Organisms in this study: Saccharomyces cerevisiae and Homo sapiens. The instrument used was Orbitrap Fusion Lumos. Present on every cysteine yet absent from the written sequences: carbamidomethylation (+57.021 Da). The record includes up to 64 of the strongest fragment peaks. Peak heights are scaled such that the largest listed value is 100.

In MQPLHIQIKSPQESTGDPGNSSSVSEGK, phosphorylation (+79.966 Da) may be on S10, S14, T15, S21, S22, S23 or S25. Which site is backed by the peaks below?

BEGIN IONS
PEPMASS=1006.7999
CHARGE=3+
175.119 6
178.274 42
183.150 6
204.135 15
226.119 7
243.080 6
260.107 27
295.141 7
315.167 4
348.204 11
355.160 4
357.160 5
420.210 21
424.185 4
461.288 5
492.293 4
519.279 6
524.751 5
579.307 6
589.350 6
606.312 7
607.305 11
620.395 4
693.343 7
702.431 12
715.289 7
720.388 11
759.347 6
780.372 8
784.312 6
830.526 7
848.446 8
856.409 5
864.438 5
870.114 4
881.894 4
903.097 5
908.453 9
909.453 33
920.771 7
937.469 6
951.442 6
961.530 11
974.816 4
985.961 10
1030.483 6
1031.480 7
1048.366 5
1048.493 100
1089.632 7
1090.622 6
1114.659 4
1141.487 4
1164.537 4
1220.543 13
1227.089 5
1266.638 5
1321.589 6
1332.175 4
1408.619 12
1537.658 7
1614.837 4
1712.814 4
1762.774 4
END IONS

A fit to y15 at 1408.619, y16 at 1537.658 and y18 at 1762.774 is obtained with S10 and not with S14. The signal assigned to y14 at 1321.589, y15 at 1408.619 and y16 at 1537.658 is compatible with S10 and not with T15. Fits S10, not S21: y11 at 1048.493, y13 at 1220.543 and y15 at 1408.619. Assigned site S10: MQPLHIQIKS(+79.97)PQESTGDPGNSSSVSEGK.

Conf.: 99%
Peaks accounted for:
204.14 y2
420.21 y4
519.28 y5
606.31 y6
693.34 y7
780.37 y8
951.44 y10
1048.49 y11
524.75 y11++
1220.54 y13
1321.59 y14
1408.62 y15
1537.66 y16
1762.77 y18
881.89 y18++
260.11 b2
357.16 b3
607.31 b5
720.39 b6
848.45 b7
961.53 b8
1089.63 b9
985.96 b17++
315.17 y3-H2O
1030.48 y11-H2O
1141.49 y22-NH3++
243.08 b2-NH3
579.31 a5
226.12 internal QP
348.20 internal PLH
355.16 internal PQE
461.29 internal PLHI
492.29 internal LHIQ
589.35 internal PLHIQ
702.43 internal PLHIQI
1090.62 b9 isotope